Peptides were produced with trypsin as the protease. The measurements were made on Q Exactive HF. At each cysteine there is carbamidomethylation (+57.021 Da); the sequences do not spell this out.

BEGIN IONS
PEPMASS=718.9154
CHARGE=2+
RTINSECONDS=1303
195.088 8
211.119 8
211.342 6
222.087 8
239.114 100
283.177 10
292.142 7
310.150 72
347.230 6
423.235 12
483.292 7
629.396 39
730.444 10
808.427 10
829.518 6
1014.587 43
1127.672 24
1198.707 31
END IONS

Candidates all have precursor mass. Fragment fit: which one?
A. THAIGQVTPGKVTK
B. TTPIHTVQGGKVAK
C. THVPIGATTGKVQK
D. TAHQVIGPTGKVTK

A, sequence THAIGQVTPGKVTK. In terms of matched b and y ions, the counts are 11 for A, 0 for B, 2 for C and 4 for D.

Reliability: almost certain, 99%
Fragment assignments:
mz,ion
211.119,a2
239.114,b2
283.177,int. PGK
292.142,b3-H2O
310.150,b3
347.230,y3
423.235,b4
483.292,int. PGKVT
629.396,y6
730.444,y7
808.427,b8
829.518,y8
1014.587,y10
1127.672,y11
1198.707,y12